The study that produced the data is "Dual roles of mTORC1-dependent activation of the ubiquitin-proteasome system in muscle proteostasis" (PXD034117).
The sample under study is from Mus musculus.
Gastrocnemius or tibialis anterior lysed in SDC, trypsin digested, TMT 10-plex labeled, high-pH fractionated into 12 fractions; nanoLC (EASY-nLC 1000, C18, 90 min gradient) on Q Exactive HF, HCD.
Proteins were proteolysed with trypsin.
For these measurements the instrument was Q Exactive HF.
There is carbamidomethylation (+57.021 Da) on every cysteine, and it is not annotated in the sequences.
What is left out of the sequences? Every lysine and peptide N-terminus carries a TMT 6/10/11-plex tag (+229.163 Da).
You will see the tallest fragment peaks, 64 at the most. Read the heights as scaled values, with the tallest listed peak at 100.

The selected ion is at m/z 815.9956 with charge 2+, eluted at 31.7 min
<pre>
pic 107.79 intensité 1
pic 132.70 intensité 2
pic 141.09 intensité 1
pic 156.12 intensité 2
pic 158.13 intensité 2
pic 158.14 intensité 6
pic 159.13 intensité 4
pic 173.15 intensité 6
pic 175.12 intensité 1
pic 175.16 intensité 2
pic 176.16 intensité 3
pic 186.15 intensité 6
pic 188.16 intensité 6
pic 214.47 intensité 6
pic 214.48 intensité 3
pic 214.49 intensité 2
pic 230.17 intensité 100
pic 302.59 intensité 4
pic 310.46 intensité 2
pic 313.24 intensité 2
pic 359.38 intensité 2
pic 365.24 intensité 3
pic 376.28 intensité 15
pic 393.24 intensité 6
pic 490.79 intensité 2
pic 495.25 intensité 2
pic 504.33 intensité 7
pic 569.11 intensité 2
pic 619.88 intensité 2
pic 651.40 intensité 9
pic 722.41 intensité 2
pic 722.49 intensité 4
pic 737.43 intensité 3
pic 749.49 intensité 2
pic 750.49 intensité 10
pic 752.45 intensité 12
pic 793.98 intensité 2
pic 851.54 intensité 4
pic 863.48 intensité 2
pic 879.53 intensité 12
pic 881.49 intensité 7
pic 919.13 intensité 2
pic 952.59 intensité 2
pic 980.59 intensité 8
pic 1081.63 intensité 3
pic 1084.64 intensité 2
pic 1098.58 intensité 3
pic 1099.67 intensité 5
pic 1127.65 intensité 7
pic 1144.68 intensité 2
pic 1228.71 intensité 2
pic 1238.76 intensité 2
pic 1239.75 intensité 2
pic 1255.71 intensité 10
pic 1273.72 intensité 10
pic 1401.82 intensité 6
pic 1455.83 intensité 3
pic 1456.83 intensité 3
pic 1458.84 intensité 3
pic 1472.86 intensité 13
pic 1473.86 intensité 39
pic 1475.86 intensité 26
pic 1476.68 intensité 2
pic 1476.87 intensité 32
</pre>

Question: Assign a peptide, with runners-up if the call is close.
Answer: YKETFQK (prob. 99%)

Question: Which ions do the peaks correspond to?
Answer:
230.17,cleaved tag
365.24,a1
376.28,y1
393.24,b1
490.79,b4^2
504.33,y2
619.88,y6^2
651.40,y3
722.49,a2
750.49,b2
752.45,y4
851.54,a3
863.48,y5-H2O
879.53,b3
881.49,y5
952.59,a4
980.59,b4
1127.65,b5
1238.76,y6
1239.75,y6 13C
1255.71,b6